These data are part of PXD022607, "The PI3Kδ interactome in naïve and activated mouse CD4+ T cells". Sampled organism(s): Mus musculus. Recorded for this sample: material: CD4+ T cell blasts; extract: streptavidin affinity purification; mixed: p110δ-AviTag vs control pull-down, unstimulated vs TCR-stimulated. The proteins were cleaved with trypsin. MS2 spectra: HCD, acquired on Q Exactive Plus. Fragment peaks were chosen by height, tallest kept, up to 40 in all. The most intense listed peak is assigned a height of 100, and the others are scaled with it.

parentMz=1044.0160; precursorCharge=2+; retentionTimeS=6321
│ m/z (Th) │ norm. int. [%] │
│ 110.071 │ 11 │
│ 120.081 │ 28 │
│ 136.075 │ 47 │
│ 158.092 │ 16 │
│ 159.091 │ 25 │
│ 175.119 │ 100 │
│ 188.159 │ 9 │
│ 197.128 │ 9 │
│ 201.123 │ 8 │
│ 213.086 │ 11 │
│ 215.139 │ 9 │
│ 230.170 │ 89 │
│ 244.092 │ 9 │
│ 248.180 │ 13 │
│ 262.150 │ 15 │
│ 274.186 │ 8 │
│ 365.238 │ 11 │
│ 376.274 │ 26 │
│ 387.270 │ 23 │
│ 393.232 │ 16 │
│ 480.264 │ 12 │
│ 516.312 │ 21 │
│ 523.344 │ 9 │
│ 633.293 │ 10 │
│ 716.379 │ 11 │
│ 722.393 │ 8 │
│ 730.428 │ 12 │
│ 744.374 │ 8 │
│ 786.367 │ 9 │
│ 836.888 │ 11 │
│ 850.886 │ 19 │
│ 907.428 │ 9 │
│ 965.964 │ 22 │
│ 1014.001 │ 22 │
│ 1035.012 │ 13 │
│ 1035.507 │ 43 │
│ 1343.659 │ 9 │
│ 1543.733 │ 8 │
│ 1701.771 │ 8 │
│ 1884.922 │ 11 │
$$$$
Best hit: [TMT6plex]-YSLEYYMGLAEELVR, carrying a sodium ion in place of a proton (+21.982 Da) at an undetermined site - strong
Measured neutral mass: 2086.017 Da
Fragment annotation: 175.12 y1, 230.17 tag ion, 136.08 imm. Y, 1035.51 prec-NH3^2, 387.27 y3, 516.31 y4, 158.09 y1-NH3, 393.23 b1, 1035.01 prec-H2O^2, 480.26 b2, 365.24 a1, 716.38 a4, 1343.66 y11, 907.43 b5, 274.19 y2, 201.12 int SL, 744.37 b4